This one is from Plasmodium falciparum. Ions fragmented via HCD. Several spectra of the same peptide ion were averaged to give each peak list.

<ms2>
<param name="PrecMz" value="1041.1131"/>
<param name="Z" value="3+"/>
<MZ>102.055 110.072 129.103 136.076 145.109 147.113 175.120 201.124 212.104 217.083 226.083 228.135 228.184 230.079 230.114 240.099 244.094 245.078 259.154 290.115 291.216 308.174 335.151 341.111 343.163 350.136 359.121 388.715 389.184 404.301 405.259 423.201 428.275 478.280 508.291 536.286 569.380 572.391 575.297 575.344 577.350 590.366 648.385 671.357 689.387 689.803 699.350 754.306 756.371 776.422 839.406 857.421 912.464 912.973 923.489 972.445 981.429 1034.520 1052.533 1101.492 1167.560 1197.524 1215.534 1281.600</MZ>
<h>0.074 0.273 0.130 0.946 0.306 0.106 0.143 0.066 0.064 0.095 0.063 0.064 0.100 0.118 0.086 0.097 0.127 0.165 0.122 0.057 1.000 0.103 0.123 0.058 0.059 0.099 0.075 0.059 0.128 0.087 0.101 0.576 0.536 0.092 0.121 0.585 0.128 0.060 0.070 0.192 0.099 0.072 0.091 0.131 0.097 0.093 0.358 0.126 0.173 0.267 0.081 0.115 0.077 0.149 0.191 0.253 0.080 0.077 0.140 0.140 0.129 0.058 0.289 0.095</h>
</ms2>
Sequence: (+144.10)-YDLYGTDENYM(+15.99)ADENDEFSNFHK(+144.10)
Conf.: 99%
Also possible: none found
PTMs: an iTRAQ 4-plex tag on the N-terminus, oxidation on M11 and an iTRAQ 4-plex tag on K23; Molecular formula: C131[13C]6H189N31[15N]2O49S; Calculated mass: 3120.3175 Da; Intensity explained: 74%; Cleavages seen: 18 of 22
Assignments: y1 at 291.216 | y2 at 428.275 | y3 at 575.344 | y4 at 689.387 | y5 at 776.422 | y5++ at 388.715 | y6 at 923.489 | y7 at 1052.533 | y8 at 1167.560 | y9 at 1281.600 | b1 at 308.174 | b2 at 423.201 | b3 at 536.286 | b4 at 699.350 | b5 at 756.371 | b6 at 857.421 | b7 at 972.445 | b8 at 1101.492 | b9 at 1215.534 | y7-H2O at 1034.520 | b6-H2O at 839.406 | b9-H2O at 1197.524 | a3 at 508.291 | a4 at 671.357 | int(TD) at 217.083 | int(EN-H2O) at 226.083 | int(ND) at 230.079 | int(EN) at 244.094 | int(DE) at 245.078 | int(DEN-H2O) at 341.111 | int(DEN) at 359.121 | imm. E at 102.055 | imm. H at 110.072 | imm. Y at 136.076 | cleaved tag at 145.109